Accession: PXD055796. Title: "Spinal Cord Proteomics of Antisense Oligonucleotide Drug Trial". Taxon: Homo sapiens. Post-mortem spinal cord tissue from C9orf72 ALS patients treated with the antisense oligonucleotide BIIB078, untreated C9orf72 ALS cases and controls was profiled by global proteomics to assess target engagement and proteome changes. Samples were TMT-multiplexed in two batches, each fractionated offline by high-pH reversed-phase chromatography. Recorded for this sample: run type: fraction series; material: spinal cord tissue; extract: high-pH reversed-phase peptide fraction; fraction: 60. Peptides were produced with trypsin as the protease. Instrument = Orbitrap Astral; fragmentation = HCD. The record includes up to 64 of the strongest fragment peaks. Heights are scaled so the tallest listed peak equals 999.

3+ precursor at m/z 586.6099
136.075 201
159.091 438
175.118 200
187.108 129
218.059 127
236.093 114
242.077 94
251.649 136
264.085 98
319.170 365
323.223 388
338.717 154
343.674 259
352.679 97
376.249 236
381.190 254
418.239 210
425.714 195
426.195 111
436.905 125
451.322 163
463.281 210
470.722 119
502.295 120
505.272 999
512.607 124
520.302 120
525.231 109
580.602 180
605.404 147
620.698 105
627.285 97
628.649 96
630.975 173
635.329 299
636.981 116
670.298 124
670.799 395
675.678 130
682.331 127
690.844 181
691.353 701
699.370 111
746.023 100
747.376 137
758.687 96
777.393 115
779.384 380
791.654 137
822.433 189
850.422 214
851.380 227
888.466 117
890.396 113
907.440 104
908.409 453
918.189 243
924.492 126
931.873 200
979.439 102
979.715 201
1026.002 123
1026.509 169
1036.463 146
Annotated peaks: 159.091 is imm(W); 175.118 is y1; 187.108 is internal SV; 218.059 is internal GC(cam); 319.170 is y3; 376.249 is b1; 418.239 is y4; 426.195 is y7^2+; 463.281 is b2; 502.295 is b3-H2O; 505.272 is y5; 520.302 is b3; 580.602 is precursor-H2O^3+; 635.329 is b4; 691.353 is y6; 779.384 is b6; 850.422 is b7; 851.380 is y7; 890.396 is y8-H2O; 907.440 is b8; 908.409 is y8; 979.439 is y9; 1036.463 is y10
Candidate peptides:
- (tmtpro)-ASGDSGAGC(cam)WSVSGR, 0.99
Mods: a TMTpro tag on the N-terminus and carbamidomethylation on C9
Theoretical neutral mass: 1756.8123 Da
Mass error: -2.5 ppm
Explained intensity: 49%
Backbone bonds with an ion: 13 of 14
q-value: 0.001
Measured neutral mass: 1756.808 Da